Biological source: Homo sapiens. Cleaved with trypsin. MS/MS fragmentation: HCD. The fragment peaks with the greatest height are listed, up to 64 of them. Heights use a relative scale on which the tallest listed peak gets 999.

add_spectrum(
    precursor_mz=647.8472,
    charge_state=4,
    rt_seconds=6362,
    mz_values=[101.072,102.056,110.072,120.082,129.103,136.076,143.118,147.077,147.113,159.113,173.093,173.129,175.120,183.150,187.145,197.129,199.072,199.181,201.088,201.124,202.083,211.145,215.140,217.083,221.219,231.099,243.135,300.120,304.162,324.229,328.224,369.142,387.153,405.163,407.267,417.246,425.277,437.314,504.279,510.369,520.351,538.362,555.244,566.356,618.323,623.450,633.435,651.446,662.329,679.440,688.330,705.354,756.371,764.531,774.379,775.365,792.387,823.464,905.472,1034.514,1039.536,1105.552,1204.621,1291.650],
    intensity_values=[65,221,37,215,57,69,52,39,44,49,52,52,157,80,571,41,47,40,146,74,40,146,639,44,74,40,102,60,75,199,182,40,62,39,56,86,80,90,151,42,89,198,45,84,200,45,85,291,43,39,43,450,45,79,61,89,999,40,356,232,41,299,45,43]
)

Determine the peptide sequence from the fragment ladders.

Precursor m/z = 647.8472, charge = 4+, neutral mass = 2587.360 Da.

Reading from the C-terminal end, the y series starts at water plus a proton (19.018):
y1 175.120: +156.102 = R
y2 304.162: +129.042 = E
y3 417.246: +113.084 = L/I
y4 504.279: +87.033 = S
y5 618.323: +114.044 = N
y6 705.354: +87.031 = S
y7 792.387: +87.033 = S
y8 905.472: +113.085 = L/I
y9 1034.514: +129.042 = E
y10 1105.552: +71.038 = A
y11 1204.621: +99.069 = V
y12 1291.650: +87.029 = S
Gap between the last y ion and the whole peptide (MH+): 1296.72 = residues not identified by this step

b series, N-terminal residue first, counted from a proton (1.007):
b2 215.140: +214.133 = a gap that fits L/I + T (order open)
b3 328.224: +113.084 = L/I
b4 425.277: +97.053 = P
b5 538.362: +113.085 = L/I
b6 651.446: +113.084 = L/I
b7 764.531: +113.085 = L/I

Given the precursor mass, the b ion at 764.531 and the y ion at 1291.650 break bonds that are 533.19 apart: residues not identified by this step

Putting the steps together: <gap 214.133>LPLLL<gap 533.19>SVAELSSNSLER. This is not a full sequence. Mass does not tell L from I, so L stands for either.

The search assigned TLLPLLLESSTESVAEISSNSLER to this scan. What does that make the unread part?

214.133: TL, 214.132 by calculation
533.19: ESSTE, 533.197 by calculation
The peptide's calculated mass is 2587.359 Da.

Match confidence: 0.99
Fragment ions: {"102.06": "E immonium", "173.09": "int. AE-CO", "173.13": "int. IS-CO", "175.12": "y1", "183.15": "int. LP-CO", "187.15": "a2", "197.13": "b2-H2O", "199.07": "int. ES-H2O", "201.09": "int. AE", "201.12": "int. IS", "202.08": "int. SN", "211.15": "int. LP", "215.14": "b2", "217.08": "int. ES", "231.10": "int. TE", "243.14": "int. LE", "304.16": "y2", "324.23": "int. LLP", "328.22": "b3", "405.16": "int. ESST", "407.27": "b4-H2O", "417.25": "y3", "425.28": "b4", "437.31": "int. LLPL", "504.28": "y4", "510.37": "a5", "520.35": "b5-H2O", "538.36": "b5", "566.36": "int. PLLLE", "618.32": "y5", "623.45": "a6", "633.44": "b6-H2O", "651.45": "b6", "688.33": "y6-NH3", "705.35": "y6", "764.53": "b7", "774.38": "y7-H2O", "775.37": "y7-NH3", "792.39": "y7", "905.47": "y8", "1034.51": "y9", "1105.55": "y10", "1204.62": "y11", "1291.65": "y12"}